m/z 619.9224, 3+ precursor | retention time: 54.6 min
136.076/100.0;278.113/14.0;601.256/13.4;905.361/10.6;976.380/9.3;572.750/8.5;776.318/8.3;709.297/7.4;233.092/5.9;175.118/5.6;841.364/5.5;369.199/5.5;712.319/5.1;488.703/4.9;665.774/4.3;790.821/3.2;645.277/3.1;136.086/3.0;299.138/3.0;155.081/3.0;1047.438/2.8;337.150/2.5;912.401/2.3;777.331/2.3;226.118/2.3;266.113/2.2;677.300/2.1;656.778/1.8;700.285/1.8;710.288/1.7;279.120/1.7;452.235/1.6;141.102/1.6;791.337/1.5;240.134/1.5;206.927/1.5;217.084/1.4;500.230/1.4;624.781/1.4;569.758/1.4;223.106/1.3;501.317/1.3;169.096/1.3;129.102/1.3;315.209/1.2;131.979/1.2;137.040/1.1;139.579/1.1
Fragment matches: {"136.076": "immonium Y", "278.113": "b3", "601.256": "y11++", "905.361": "y7", "976.380": "y8", "572.750": "y10++", "776.318": "y6", "709.297": "y13++", "175.118": "y1", "841.364": "y7-CH4SO", "369.199": "y3", "712.319": "y6-CH4SO", "488.703": "y8++", "665.774": "y12++", "790.821": "y14++", "645.277": "y5", "155.081": "int(GP)", "1047.438": "y9", "912.401": "y8-CH4SO", "226.118": "int(GPA)", "677.300": "y13-CH4SO++", "656.778": "y12-H2O++", "700.285": "y13-H2O++", "452.235": "y4-CH4SO", "141.102": "int(PA-CO)", "240.134": "int(PAA)", "217.084": "int(SE)", "169.096": "int(PA)"}
First choice: GGYYSEGPAAEMEM[+15.9949]GHR
Match confidence: probable
Next best: none found
Modified residues: oxidation on M14
Formula: C77H112N22O28S2
Theoretical neutral mass: 1856.7458 Da
Share of listed intensity explained: 86%
Cleavages seen: 12 of 16
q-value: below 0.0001
From protein: FMN-dependent NADH:quinone oxidoreductase 2 (azoR2, O32224)
Position in protein: 148-164
Species: Bacillus subtilis
Neutral mass: 1856.745 Da
Stretches of unproven order: G1-Y3, E13-M14, G15-H16

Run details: Species in the dataset: Escherichia coli and Bacillus subtilis subsp. subtilis 6051-HGW. Experimental condition: strain: ATCC 6051; material: cells; medium: Bacillus minimal medium with glucose; treatment: glucose-2-13C labeling; dose: 0% 13C2 glucose (natural abundance). The peptides result from digestion with trypsin. The instrument was Q Exactive Plus, and the fragmentation method was HCD.